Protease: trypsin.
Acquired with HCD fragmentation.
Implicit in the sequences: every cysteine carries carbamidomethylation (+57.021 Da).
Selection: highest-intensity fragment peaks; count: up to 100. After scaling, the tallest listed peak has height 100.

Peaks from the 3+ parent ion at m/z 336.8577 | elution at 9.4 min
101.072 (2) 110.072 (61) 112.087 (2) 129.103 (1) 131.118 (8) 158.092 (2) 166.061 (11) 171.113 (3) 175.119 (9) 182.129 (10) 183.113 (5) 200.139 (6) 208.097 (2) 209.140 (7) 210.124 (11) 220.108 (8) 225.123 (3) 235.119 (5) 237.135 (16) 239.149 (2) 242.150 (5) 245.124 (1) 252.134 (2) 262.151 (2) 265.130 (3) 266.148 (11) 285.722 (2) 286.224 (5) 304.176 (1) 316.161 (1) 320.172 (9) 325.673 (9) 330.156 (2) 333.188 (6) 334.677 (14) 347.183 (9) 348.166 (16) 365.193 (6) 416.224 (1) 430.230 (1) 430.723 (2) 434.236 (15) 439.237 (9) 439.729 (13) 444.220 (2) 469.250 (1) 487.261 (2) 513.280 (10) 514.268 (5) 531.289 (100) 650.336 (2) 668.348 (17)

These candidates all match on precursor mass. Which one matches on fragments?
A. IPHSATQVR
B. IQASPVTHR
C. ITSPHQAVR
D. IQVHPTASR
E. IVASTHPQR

D
b and y ions with a match: 1 for A, 2 for B, 1 for C, 9 for D and 1 for E.

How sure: 99%
Ion assignments: 175.119 -> y1 +R | 262.151 -> y2 +S | 333.188 -> y3 +A | 434.236 -> y4 +T | 531.289 -> y5 +P | 266.148 -> y5++ | 668.348 -> y6 +H | 334.677 -> y6++ | 242.150 -> b2 +IQ | 158.092 -> y1-NH3 | 245.124 -> y2-NH3 | 316.161 -> y3-NH3 | 416.224 -> y4-H2O | 513.280 -> y5-H2O | 650.336 -> y6-H2O | 325.673 -> y6-H2O++ | 439.237 -> y8-H2O++ | 439.729 -> y8-NH3++ | 225.123 -> b2-NH3 | 209.140 -> int. VH-CO | 235.119 -> int. HP | 237.135 -> int. VH | 365.193 -> int. QVH | 101.072 -> Imm-Q | 110.072 -> Imm-H | 112.087 -> Imm-R-NH3